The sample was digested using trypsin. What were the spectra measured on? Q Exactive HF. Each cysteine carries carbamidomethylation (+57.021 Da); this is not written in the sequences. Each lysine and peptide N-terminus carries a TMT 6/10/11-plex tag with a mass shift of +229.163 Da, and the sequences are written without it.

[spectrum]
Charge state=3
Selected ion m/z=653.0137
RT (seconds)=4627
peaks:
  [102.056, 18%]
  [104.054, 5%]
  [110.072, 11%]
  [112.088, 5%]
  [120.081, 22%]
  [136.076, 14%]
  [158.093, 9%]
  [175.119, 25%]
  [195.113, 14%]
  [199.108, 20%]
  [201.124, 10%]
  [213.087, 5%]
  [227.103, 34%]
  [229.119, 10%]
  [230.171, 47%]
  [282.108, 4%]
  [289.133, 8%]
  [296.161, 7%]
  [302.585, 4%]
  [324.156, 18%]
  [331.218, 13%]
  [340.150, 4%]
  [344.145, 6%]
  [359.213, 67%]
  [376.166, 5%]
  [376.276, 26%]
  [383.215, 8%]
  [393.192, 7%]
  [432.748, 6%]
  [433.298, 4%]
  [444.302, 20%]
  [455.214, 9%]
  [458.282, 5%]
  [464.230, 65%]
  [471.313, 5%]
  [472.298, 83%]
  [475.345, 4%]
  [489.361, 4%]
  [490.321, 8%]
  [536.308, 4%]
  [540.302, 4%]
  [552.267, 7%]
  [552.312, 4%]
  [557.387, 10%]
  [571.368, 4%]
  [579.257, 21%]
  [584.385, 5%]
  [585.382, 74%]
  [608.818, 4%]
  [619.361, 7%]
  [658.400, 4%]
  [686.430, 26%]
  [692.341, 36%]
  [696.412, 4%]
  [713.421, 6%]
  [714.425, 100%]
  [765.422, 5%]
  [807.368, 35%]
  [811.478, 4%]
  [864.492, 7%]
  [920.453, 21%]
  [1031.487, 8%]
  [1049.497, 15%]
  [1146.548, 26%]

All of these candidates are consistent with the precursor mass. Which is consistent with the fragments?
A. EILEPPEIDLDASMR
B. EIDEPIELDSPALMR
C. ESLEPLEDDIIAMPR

It is A, EILEPPEIDLDASMR. Compare the matched b and y ions: 14 for A, 3 for B and 2 for C.

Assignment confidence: high
Fragment annotation:
ion	m/z
b(4)	714.43
b(2)	472.30
b(3)	585.38
b(1)	359.21
y(4)	464.23
tag ion	230.17
y(6)	692.34
y(7)	807.37
EP internal	227.10
y(10)	1146.55
a(4)	686.43
y(1)	175.12
y(5)	579.26
y(8)	920.45
EP-CO internal	199.11
a(2)	444.30
EPP internal	324.16
E immonium	102.06
y(9)	1049.50
PP internal	195.11
a(1)	331.22
a(3)	557.39
ID-CO internal	201.12
ID internal	229.12
PEID internal	455.21
y(1)-NH3	158.09
y(2)-NH3	289.13
y(9)-H2O	1031.49
PPEID internal	552.27
y(3)	393.19
DLD internal	344.15
y(3)-NH3	376.17
R-NH3 immonium	112.09
M immonium	104.05
b(4)-H2O	696.41
b(5)	811.48